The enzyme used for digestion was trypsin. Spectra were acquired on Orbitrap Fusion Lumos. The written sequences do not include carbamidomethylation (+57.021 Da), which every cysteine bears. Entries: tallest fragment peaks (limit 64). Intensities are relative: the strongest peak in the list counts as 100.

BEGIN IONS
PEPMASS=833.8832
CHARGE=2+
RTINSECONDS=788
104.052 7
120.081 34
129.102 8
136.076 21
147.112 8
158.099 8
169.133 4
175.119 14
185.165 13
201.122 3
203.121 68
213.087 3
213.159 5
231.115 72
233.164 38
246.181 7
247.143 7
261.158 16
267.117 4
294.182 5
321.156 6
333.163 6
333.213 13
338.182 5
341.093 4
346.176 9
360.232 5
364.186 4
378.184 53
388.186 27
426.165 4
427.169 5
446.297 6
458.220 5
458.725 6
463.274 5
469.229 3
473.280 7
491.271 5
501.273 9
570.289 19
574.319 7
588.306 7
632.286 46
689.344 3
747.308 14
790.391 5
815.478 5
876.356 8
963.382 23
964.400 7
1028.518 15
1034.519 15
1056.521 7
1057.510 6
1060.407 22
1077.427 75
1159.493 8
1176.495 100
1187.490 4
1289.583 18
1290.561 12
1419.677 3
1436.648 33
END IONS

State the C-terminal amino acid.
Arginine (R).

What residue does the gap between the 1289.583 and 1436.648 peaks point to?
Gap: 147.065 | Match: phenylalanine (F) | Residue mass: 147.068

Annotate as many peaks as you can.
175.119 = y1, 338.182 = y2, 469.229 = y3, 632.286 = y4, 747.308 = y5, 876.356 = y6, 963.382 = y7, 1077.427 = y8, 1176.495 = y9, 1289.583 = y10, 1436.648 = y11, 231.115 = b2, 378.184 = b3, 491.271 = b4, 321.156 = y2-NH3, 1060.407 = y8-NH3, 203.121 = a2, 463.274 = a4, 185.165 = internal IV-CO, 213.159 = internal IV, 233.164 = internal FI-CO, 247.143 = internal VF, 261.158 = internal FI, 104.052 = imm(M), 120.081 = imm(F), 136.076 = imm(Y)

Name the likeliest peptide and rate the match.
MVFIVNSEDYMYR, probability 0.99

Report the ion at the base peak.
The peak at m/z 1176.495 is assigned to y9, which represents the last 9 residues (VNSEDYMYR), charge 1+.

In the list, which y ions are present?
y1, y2, y3, y4, y5, y6, y7, y8, y9, y10 and y11.

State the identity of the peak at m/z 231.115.
mz=231.115; ion=b2; description=the first 2 residues (MV), charge 1+

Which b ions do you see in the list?
b2, b3 and b4.